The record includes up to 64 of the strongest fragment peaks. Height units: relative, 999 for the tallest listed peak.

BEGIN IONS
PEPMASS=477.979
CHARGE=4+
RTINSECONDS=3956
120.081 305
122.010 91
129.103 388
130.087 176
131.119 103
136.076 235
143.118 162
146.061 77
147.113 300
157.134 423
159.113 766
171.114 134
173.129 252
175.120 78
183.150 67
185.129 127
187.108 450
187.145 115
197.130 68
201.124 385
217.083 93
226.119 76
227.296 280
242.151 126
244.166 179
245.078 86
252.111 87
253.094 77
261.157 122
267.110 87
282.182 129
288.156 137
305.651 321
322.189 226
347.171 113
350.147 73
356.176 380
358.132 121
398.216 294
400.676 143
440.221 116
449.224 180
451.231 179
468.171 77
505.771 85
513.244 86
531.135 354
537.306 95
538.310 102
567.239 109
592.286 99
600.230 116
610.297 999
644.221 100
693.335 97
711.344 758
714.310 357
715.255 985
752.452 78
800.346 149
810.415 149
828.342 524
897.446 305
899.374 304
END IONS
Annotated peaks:
  147.11 y1 +K
  261.16 y2 +N
  398.22 y3 +H
  513.24 y4 +D
  610.30 y5 +P
  305.65 y5^2
  711.34 y6 +T
  356.18 y6^2
  810.42 y7 +V
  897.45 y8 +S
  449.22 y8^2
  505.77 y9^2 +L
  185.13 b2 +AI
  322.19 b3 +H
  451.23 b4 +E
  226.12 b4^2
  600.23 b5 +C[Methylthio]
  715.26 b6 +D
  358.13 b6^2
  828.34 b7 +L
  899.37 b8 +A
  129.10 y1-H2O
  130.09 y1-NH3
  592.29 y5-H2O
  693.34 y6-H2O
  347.17 y6-H2O^2
  440.22 y8-H2O^2
  157.13 a2
  800.35 a7
  159.11 internal SV-CO
  173.13 internal LS-CO
  187.11 internal SV
  201.12 internal LS
  252.11 internal HN
  253.09 internal DH
  267.11 internal HE
  288.16 internal SVT
  350.15 internal PDH
  531.14 internal HEC[Methylthio]D
Likeliest peptide: AIHEC[Methylthio]DLALSVTPDHNK [almost certain, 99%]
Mods: methylthio (MMTS) blocking on C5; Theoretical neutral mass: 1907.8870 Da; Share of listed intensity explained: 76%; Measured neutral mass: 1907.887 Da

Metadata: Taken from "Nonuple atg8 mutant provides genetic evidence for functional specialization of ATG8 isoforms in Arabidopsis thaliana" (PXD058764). The sample analysed here came from Arabidopsis thaliana. Experimental condition: strain: Col-0; material: seedlings, 7-day-old; extract: streptavidin pull-down of biotinylated proteins, on-bead trypsin digest. Protease: trypsin. Spectra from Orbitrap Exploris 480, fragmentation method HCD.